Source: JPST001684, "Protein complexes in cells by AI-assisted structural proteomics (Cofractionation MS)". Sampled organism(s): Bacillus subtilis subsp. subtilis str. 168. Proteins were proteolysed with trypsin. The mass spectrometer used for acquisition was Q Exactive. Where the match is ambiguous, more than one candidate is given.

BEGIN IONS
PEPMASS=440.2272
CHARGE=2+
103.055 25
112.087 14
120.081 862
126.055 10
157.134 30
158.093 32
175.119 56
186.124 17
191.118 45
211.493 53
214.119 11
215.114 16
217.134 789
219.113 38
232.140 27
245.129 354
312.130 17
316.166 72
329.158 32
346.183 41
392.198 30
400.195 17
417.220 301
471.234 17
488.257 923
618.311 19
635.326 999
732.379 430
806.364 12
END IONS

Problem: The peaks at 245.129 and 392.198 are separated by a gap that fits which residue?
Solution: The interval measures 147.069 and matches phenylalanine (F), residue mass 147.068.

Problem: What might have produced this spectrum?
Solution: FPFAANGR [0.99]

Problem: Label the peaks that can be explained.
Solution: 175.119 (y1); 232.140 (y2); 346.183 (y3); 417.220 (y4); 488.257 (y5); 635.326 (y6); 732.379 (y7); 245.129 (b2); 392.198 (b3); 158.093 (y1-NH3); 215.114 (y2-NH3); 329.158 (y3-NH3); 400.195 (y4-NH3); 471.234 (y5-NH3); 217.134 (a2); 191.118 (int FA-CO); 219.113 (int FA); 316.166 (int PFA); 112.087 (imm. R-NH3); 120.081 (imm. F)

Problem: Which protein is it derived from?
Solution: Dihydrolipoyl dehydrogenase (pdhD, P21880), residues 381 to 388.

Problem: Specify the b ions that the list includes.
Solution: b2 and b3.

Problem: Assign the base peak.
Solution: The peak at m/z 635.326 comes from y6, that is, the last 6 residues (FAANGR), charge 1+.

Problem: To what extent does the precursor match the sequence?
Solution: The calculated value is m/z 440.2272, and the resulting error is 0.0 ppm.